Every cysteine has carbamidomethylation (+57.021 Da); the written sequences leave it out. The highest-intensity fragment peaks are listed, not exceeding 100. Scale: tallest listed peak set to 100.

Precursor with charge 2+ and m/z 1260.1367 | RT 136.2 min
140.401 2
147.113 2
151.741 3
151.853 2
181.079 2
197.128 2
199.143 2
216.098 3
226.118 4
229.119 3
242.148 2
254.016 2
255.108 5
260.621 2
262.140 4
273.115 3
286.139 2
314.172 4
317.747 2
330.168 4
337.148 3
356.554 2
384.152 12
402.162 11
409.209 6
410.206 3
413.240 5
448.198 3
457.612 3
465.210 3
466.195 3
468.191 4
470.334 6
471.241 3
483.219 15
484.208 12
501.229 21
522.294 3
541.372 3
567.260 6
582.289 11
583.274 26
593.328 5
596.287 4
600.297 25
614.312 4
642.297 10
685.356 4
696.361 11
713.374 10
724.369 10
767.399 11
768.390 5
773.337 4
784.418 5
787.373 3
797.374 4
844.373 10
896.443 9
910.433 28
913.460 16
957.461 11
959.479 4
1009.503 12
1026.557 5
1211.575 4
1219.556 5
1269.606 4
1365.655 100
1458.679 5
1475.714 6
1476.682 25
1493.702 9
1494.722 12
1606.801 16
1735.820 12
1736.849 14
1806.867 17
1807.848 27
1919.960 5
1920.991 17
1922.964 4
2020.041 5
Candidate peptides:
1. GNTEVVIAEIQPGAMVGEMALFDK	90%
Mass error: +5.6 ppm
From protein: Porin (B9G79_08655, A0A1Z3N835)
Precursor neutral mass: 2518.259 Da
Fragment assignments:
| m/z | ion |
|---|---|
| 147.113 | y1 |
| 262.140 | y2 |
| 409.209 | y3 |
| 522.294 | y4 |
| 593.328 | y5 |
| 724.369 | y6 |
| 910.433 | y8 |
| 1009.503 | y9 |
| 1211.575 | y11 |
| 1365.655 | y13 |
| 1493.702 | y14 |
| 1606.801 | y15 |
| 1735.820 | y16 |
| 1806.867 | y17 |
| 1919.960 | y18 |
| 273.115 | b3 |
| 402.162 | b4 |
| 501.229 | b5 |
| 600.297 | b6 |
| 713.374 | b7 |
| 784.418 | b8 |
| 913.460 | b9 |
| 1026.557 | b10 |
| 1475.714 | y14-H2O |
| 1476.682 | y14-NH3 |
| 255.108 | b3-H2O |
| 384.152 | b4-H2O |
| 483.219 | b5-H2O |
| 484.208 | b5-NH3 |
| 582.289 | b6-H2O |
| 583.274 | b6-NH3 |
| 696.361 | b7-NH3 |
| 767.399 | b8-NH3 |
| 896.443 | b9-NH3 |
| 199.143 | int VV |
| 216.098 | int NT |
| 226.118 | int QP |
| 229.119 | int EV |
| 242.148 | int IQ |
| 286.139 | int VGE |
| 314.172 | int IAE |
| 330.168 | int TEV |
| 413.240 | int VIAE |

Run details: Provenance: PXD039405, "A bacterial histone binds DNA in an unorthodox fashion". Sample details: organism: Bdellovibrio bacteriovorus; material: cells; extract: whole cell extract; method: Q Exactive, HCD, 120 min gradient. Protease used: trypsin. The peptide ions were fragmented by HCD.